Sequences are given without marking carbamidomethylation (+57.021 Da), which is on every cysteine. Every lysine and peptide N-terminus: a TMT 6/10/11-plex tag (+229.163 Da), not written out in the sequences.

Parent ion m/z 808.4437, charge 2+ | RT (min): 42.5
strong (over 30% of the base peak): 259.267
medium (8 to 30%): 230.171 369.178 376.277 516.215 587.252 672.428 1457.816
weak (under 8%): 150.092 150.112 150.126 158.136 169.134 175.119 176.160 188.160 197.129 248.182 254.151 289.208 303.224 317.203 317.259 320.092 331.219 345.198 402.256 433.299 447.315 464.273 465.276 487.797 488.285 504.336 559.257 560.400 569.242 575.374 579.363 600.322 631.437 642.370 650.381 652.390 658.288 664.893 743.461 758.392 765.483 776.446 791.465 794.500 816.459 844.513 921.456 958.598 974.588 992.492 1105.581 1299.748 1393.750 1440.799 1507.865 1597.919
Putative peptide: TAM(ox)DASYAIAK
Match confidence: fairly high
Mods: oxidation on M3 | Formula: C65[13C]8H120N14[15N]2O22S | Monoisotopic mass: 1614.8693 Da | Precursor mass error: +2.2 ppm | Cleavages seen: 7 of 10 | Taxon: Bacillus subtilis | Order not fixed by the main ion series: M3-S6
Assigned peaks:
- 230.171: whole tag
- 303.224: a1
- 331.219: b1
- 376.277: y1
- 402.256: b2
- 447.315: y2
- 560.400: y3
- 600.322: b4-CH4SO
- 631.437: y4
- 758.392: b6-CH4SO
- 776.446: parent-CH4SO++
- 794.500: y5
- 921.456: b7-CH4SO
- 992.492: b8-CH4SO
- 1105.581: b9-CH4SO

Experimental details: This sample is of Bacillus subtilis PY79 origin. Recorded for this sample: strain: PY79; material: mature spores; extract: high pH reversed-phase peptide fraction; fraction: 3. Digestion was done with trypsin. Data were collected on Orbitrap Fusion.